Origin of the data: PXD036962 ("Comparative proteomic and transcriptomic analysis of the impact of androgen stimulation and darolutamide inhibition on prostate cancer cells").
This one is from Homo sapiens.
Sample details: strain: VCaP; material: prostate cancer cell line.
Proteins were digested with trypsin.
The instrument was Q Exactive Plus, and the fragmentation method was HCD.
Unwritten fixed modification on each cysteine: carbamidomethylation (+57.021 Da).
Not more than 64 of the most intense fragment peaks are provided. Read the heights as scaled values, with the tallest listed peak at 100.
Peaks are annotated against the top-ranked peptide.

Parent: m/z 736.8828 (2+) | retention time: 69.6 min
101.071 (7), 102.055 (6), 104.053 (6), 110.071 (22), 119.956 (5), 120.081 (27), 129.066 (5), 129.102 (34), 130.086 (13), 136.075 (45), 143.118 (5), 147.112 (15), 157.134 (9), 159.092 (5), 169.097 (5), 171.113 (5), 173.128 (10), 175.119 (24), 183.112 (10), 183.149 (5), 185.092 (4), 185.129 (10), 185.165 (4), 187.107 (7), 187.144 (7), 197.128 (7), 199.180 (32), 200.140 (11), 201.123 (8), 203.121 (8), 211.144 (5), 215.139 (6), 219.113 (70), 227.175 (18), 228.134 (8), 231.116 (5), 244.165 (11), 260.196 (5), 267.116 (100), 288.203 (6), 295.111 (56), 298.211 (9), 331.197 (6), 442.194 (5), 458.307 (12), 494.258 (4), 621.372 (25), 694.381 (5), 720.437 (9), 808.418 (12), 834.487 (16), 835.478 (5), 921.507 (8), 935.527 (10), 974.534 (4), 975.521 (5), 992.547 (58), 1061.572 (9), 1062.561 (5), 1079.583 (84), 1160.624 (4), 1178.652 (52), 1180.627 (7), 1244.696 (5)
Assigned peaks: 104.053 = imm. M; 136.075 = imm. Y; 143.118 = GI-28 internal; 169.097 = VS-18 internal; 171.113 = GI internal; 175.119 = y1; 187.107 = VS internal; 199.180 = IL-28 internal; 203.121 = MV-28 internal; 227.175 = IL internal; 231.116 = MV internal; 267.116 = a2; 288.203 = y2; 295.111 = b2; 458.307 = y4; 621.372 = y5; 720.437 = y6; 834.487 = y7; 935.527 = y8; 974.534 = y9-18; 975.521 = y9-17; 992.547 = y9; 1061.572 = y10-18; 1062.561 = y10-17; 1079.583 = y10; 1178.652 = y11
Peptide call: YMVSGTNVYGILR (prob. 0.99)
Chemical formula: C66H105N17O19S
Monoisotopic mass: 1471.7493 Da
Backbone bonds with an ion: 10 of 12
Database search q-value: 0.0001
Protein: GPI-anchor transamidase component GPAA1 (GPAA1, O43292)
Location: 122-134
Order taken from the database: Y1-M2, G10-I11